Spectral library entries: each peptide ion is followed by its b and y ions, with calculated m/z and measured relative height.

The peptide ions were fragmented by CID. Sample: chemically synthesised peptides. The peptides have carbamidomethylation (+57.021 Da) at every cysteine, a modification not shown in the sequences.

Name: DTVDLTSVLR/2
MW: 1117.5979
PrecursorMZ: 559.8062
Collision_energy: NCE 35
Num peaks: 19
175.119 60 y1
217.082 130 b2
288.203 230 y2
316.150 70 b3
344.721 10 y6^2
387.271 210 y3
431.177 180 b4
451.769 240 y8^2
474.303 689 y4
502.293 20 y9^2
544.261 320 b5
575.351 999 y5
645.309 260 b6
688.435 340 y6
732.341 40 b7
803.462 939 y7
831.409 60 b8
902.531 410 y8
944.494 80 b9

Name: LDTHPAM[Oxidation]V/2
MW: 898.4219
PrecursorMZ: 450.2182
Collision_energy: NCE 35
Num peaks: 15
229.118 190 b2
265.122 100 y2
282.642 10 b5^2
318.161 20 b6^2
330.166 20 b3
336.159 30 y3
391.679 999 b7^2
433.212 579 y4
467.225 310 b4
564.278 20 b5
570.270 30 y5
635.315 150 b6
671.318 410 y6
782.350 390 b7
786.345 140 y7

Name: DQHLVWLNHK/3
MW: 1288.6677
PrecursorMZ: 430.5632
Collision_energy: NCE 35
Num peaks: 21
147.113 85 y1
199.611 64 y3^2
244.093 170 b2
247.622 42 b4^2
256.153 128 y4^2
284.172 85 y2
297.156 64 b5^2
349.193 723 y5^2
381.152 319 b3
390.195 234 b6^2
398.215 595 y3
446.737 106 b7^2
455.269 191 y7^2
494.236 340 b4
511.299 617 y4
523.798 999 y8^2
572.288 213 b9^2
593.304 680 b5
697.378 510 y5
779.383 149 b6
796.446 64 y6

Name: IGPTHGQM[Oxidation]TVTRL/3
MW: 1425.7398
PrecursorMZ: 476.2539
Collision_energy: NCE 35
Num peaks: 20
171.113 50 b2
346.180 10 b7^2
368.705 30 y6^2
389.251 140 y3
419.697 949 b8^2
432.734 140 y7^2
461.245 90 y8^2
470.221 30 b9^2
488.319 70 y4
506.272 40 b5
519.755 40 b10^2
529.774 40 y9^2
563.294 30 b6
580.298 40 y10^2
589.367 90 y5
628.824 729 y11^2
648.330 310 b12^2
657.335 999 y12^2
691.352 20 b7
736.402 20 y6

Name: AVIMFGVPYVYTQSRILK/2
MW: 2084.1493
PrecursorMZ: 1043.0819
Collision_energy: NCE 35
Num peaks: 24
415.237 20 b4
562.306 20 b5
616.414 40 y5
619.327 110 b6
684.388 90 y11^2
718.396 100 b7
733.922 20 y12^2
744.473 20 y6
762.433 40 y13^2
835.967 80 y14^2
845.520 50 y7
901.487 90 y15^2
958.029 90 y16^2
978.512 20 b9
1008.584 110 y8
1077.580 10 b10
1107.652 30 y9
1240.643 50 b11
1270.715 20 y10
1367.768 999 y11
1466.837 50 y12
1523.858 120 y13
1670.927 40 y14
1801.967 10 y15

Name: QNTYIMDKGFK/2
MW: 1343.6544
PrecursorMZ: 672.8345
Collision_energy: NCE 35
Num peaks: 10
351.203 200 y3
479.298 999 y4
551.784 599 y9^2
594.325 200 y5
599.782 200 b10^2
725.365 599 y6
838.449 599 y7
866.371 400 b7
1001.512 400 y8
1102.560 400 y9

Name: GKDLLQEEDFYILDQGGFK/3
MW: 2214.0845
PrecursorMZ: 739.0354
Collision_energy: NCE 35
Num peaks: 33
294.181 40 y2
351.203 40 y3
382.701 40 y7^2
408.224 130 y4
414.235 20 b4
439.243 140 y8^2
520.774 100 y9^2
527.319 140 b5
536.283 130 y5
588.283 50 b10^2
594.308 40 y10^2
651.310 879 y6
655.377 150 b6
669.814 320 b11^2
726.356 629 b12^2
764.394 999 y7
780.864 20 y13^2
782.898 440 b13^2
784.420 210 b7
840.412 190 b14^2
844.894 20 y14^2
877.478 400 y8
901.436 20 y15^2
904.441 160 b15^2
913.463 30 b8
932.952 70 b16^2
961.463 110 b17^2
1028.490 30 b9
1034.997 190 b18^2
1040.541 140 y9
1175.558 70 b10
1338.621 80 b11
1451.705 20 b12

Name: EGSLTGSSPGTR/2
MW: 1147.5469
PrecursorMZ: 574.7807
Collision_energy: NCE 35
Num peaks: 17
274.103 40 b3
333.188 10 y3
387.187 50 b4
430.241 480 y4
438.233 30 y9^2
481.749 20 y10^2
488.235 130 b5
510.259 30 y11^2
517.273 290 y5
545.257 30 b6
604.305 180 y6
632.289 40 b7
661.326 999 y7
719.321 70 b8
762.374 519 y8
875.458 80 y9
962.490 10 y10

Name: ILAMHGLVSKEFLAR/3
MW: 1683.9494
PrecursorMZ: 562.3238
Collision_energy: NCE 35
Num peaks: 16
227.175 50 b2
298.213 30 b3
359.240 10 y3
425.743 20 y7^2
475.277 30 y8^2
506.309 40 y4
525.810 10 b10^2
590.331 20 b11^2
628.859 170 y11^2
635.351 70 y5
694.379 150 y12^2
729.898 999 y13^2
736.417 10 b7
786.440 150 y14^2
835.486 20 b8
850.478 20 y7

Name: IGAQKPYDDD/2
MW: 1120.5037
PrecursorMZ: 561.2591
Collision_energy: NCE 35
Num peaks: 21
171.113 91 b2
242.150 136 b3
249.072 227 y2
249.655 30 b5^2
364.099 91 y3
370.208 288 b4
437.227 182 b8^2
440.688 91 y7^2
476.206 363 y8^2
494.740 999 b9^2
498.303 424 b5
504.717 166 y9^2
527.162 303 y4
624.215 696 y5
752.310 545 y6
758.420 379 b7
873.446 469 b8
880.368 227 y7
951.405 242 y8
988.473 45 b9
1008.427 409 y9

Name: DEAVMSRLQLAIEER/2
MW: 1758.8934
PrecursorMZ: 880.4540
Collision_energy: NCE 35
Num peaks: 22
304.162 110 y2
316.114 40 b3
415.182 20 b4
433.204 20 y3
546.288 30 y4
607.814 20 b11^2
617.325 60 y5
673.366 20 y11^2
722.901 20 y12^2
730.409 50 y6
758.419 470 y13^2
789.356 40 b7
822.941 999 y14^2
858.468 100 y7
902.440 10 b8
971.552 100 y8
1030.499 30 b9
1143.583 30 b10
1214.685 60 y10
1327.704 50 b12
1456.746 180 b13
1585.789 80 b14